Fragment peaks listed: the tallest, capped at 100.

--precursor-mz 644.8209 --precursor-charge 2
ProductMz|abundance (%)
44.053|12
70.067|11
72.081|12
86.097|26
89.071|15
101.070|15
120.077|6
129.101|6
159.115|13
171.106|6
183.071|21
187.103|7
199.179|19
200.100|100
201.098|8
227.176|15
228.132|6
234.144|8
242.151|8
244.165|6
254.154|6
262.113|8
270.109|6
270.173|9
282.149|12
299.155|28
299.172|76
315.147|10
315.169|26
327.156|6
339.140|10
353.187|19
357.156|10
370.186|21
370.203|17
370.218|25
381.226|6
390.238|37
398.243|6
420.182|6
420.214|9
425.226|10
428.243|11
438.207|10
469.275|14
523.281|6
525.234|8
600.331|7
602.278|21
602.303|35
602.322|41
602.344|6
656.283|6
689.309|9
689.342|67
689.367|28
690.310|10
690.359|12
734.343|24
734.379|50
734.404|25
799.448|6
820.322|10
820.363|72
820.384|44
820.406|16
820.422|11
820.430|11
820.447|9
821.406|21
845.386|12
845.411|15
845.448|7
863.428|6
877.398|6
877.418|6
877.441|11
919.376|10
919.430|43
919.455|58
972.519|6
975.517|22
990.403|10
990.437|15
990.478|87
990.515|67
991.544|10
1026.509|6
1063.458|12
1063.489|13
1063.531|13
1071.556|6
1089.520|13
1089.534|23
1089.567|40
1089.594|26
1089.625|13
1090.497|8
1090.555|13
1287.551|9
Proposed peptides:
* AQVAVMSPDGSVK (prob. 0.99)
Error: -17.1 ppm
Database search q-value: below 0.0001
From protein: Threonine--tRNA ligase (thrS, A5VMM7)
Residues: 2-14
Neutral mass: 1287.627 Da
Peak annotations: imm P at 70.067, imm V at 72.081, imm Q at 101.070, y1-18 at 129.101, b2-17 at 183.071, b2 at 200.100, int. PDG at 270.109, b3-17 at 282.149, b3 at 299.172, b4-17 at 353.187, b4 at 370.203, y4 at 390.238, int. QVAV at 398.243, b5 at 469.275, b6 at 600.331, y6 at 602.322, y7 at 689.342, y8 at 820.384, y9 at 919.455, y10-18 at 972.519, y10 at 990.478, y11-18 at 1071.556, y11 at 1089.567

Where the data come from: Conditions of this sample: organism: Lactobacillus reuteri; strain: ATCC 23272; material: cell pellet; time: 60 h growth; medium: MRS broth, anaerobic. Proteolytic enzyme: trypsin. Mass spectrometer: TripleTOF 5600.